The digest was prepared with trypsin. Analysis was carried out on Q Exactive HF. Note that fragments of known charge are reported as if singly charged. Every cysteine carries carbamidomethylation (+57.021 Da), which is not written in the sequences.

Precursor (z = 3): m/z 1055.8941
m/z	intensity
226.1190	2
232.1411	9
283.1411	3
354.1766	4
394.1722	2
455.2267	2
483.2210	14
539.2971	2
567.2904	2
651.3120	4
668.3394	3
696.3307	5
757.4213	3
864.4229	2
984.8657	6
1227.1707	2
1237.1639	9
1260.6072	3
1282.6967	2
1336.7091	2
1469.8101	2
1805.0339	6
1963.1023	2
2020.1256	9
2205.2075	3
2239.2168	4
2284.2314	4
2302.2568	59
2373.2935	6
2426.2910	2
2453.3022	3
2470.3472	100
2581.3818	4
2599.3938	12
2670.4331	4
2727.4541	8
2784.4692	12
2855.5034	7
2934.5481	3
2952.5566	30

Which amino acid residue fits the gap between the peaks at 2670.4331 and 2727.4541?
Between the peaks lies a gap of 57.0210, matching glycine (G), for which the residue mass is 57.0215.

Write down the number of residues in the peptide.
The peptide is 34 residues long.

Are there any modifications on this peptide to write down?
None to report.

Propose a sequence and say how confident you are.
GGVPAGGAEPAPGQGGTPVAVRPVTVEPLTVDGR - 0.99

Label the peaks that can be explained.
internal PAG 226.1190, y2 232.1411, internal PGQ 283.1411, internal APGQ 354.1766, internal PAGGAE 483.2210, a8 539.2971, b8 567.2904, a9 668.3394, b9 696.3307, y7 757.4213, b11 864.4229, y25-NH3(2+) 1227.1707, b16 1260.6072, y12 1282.6967, y17 1805.0339, y19 1963.1023, y20 2020.1256, y22 2205.2075, y23-H2O 2284.2314, y23 2302.2568, y24 2373.2935, y25-NH3 2453.3022, y25 2470.3472, y26-H2O 2581.3818, y26 2599.3938, y27 2670.4331, y28 2727.4541, y29 2784.4692, y30 2855.5034, b32 2934.5481, y31 2952.5566

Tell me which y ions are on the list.
y2, y7, y12, y17, y19, y20, y22, y23, y24, y25, y26, y27, y28, y29, y30 and y31.

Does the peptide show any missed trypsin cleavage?
Zero.